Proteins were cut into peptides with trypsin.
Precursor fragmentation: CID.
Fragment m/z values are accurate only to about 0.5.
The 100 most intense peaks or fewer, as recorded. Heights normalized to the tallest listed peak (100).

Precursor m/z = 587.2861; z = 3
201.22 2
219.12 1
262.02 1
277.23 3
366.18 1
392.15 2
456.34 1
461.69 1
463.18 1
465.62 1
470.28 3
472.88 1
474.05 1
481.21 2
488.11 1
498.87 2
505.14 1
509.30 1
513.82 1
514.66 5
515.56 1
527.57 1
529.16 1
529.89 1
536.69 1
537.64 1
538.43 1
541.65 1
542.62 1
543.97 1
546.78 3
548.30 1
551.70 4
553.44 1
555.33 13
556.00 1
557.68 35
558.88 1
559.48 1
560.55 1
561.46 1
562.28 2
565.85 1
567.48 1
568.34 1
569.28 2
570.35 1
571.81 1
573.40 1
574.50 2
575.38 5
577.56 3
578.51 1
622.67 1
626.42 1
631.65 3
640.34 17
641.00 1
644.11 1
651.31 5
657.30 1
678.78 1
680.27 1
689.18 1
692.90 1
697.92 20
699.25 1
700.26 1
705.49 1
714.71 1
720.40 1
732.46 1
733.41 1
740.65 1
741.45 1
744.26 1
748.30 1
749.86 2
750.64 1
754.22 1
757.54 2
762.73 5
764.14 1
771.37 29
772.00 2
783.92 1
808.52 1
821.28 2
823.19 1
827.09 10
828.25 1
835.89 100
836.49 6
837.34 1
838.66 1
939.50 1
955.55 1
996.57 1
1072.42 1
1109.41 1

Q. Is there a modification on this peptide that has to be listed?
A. Nope.

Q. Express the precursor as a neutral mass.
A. The m/z less the proton mass (1.00728), all multiplied by 3, is 1758.836 Da.

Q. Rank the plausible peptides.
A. NFNAGGHQLGLGLDFEA [0.99]

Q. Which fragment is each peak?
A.
  470.28 b9++
  481.21 y4
  555.33 b11++
  640.34 b13++
  651.31 y6
  697.92 b14++
  749.86 y15++
  771.37 b15++
  821.28 y8
  827.09 b16-H2O++
  835.89 b16++

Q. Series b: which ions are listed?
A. b9, b11, b13, b14, b15 and b16.